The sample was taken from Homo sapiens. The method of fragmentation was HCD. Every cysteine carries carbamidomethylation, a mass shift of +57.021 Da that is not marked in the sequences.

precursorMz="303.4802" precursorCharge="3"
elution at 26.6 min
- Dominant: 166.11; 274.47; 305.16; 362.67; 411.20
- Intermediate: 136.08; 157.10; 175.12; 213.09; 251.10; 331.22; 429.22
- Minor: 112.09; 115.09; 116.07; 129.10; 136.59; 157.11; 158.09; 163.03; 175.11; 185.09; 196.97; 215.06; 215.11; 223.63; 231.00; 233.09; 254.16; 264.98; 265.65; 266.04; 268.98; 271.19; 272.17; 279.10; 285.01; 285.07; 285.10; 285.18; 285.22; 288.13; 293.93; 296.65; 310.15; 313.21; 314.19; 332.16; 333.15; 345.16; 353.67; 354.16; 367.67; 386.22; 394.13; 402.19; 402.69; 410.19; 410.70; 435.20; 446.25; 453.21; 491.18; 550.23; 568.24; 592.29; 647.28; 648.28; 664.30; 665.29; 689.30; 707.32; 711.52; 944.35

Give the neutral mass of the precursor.
In daltons, 907.419, from (m/z − 1.00728) × 3.

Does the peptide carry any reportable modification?
No modifications to list.

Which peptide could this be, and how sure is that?
  SPDYDRR, 99%

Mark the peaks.
R-NH3 immonium 112.09 | Y immonium 136.08 | a2 157.10 | y1-H2O 157.11 | y1-NH3 158.09 | y2++ 166.11 | y1 175.12 | b2 185.09 | int(PD) 213.09 | y3-NH3++ 215.11 | y3++ 223.63 | int(DY-CO) 251.10 | y6+++ 274.47 | int(DY) 279.10 | y4-NH3++ 296.65 | y4++ 305.16 | y2-H2O 313.21 | y2-NH3 314.19 | y2 331.22 | y5-H2O++ 353.67 | y5-NH3++ 354.16 | y5++ 362.67 | int(DYD) 394.13 | y6-H2O++ 402.19 | y6-NH3++ 402.69 | y6++ 411.20 | y3-NH3 429.22 | int(YDR) 435.20 | y3 446.25 | int(PDYD) 491.18 | int(DYDR) 550.23 | int(PDYDR) 647.28 | y5-NH3 707.32